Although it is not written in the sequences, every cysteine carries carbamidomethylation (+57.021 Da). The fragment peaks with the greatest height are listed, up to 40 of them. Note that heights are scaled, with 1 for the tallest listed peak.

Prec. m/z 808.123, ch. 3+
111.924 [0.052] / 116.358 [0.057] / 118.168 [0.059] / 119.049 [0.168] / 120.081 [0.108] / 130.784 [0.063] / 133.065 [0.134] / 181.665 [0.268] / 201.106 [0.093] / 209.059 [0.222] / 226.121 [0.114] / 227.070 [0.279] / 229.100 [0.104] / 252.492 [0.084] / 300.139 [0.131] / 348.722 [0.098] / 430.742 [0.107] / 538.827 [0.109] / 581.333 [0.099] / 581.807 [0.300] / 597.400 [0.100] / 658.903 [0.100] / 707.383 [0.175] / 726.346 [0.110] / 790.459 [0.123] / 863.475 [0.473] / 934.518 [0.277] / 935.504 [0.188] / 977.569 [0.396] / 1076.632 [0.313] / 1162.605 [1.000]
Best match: IGPIELASPVVLAPMAGVTNVAFR - 90%
PTMs: none | Formula: C111H184N28O30S | Intensity explained: 57% | Backbone bonds with an ion: 6 of 23 | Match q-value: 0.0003 | Protein's organism: Mycobacterium tuberculosis
Labelled peaks:
111.924 [0.052] "unknown" / 116.358 [0.057] "unknown" / 118.168 [0.059] "unknown" / 119.049 [0.168] "unknown" / 120.081 [0.108] "F immonium" / 130.784 [0.063] "unknown" / 133.065 [0.134] "unknown" / 181.665 [0.268] "unknown" / 201.106 [0.093] "int PM-CO" / 209.059 [0.222] "unknown" / 226.121 [0.114] "unknown" / 227.070 [0.279] "unknown" / 229.100 [0.104] "int PM" / 252.492 [0.084] "unknown" / 300.139 [0.131] "int APM" / 348.722 [0.098] "unknown" / 430.742 [0.107] "unknown" / 538.827 [0.109] "unknown" / 581.333 [0.099] "unknown" / 581.807 [0.300] "y(11)(2+)" / 597.400 [0.100] "unknown" / 658.903 [0.100] "unknown" / 707.383 [0.175] "y(6)" / 726.346 [0.110] "unknown" / 790.459 [0.123] "unknown" / 863.475 [0.473] "y(8)" / 934.518 [0.277] "y(9)" / 935.504 [0.188] "unknown" / 977.569 [0.396] "b(10)" / 1076.632 [0.313] "b(11)" / 1162.605 [1.000] "y(11)"

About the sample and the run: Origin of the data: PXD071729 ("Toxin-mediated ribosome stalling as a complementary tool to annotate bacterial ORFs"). The sample analysed here came from Mycobacterium tuberculosis H37Rv. The protease used was trypsin. Instrument = Orbitrap Eclipse.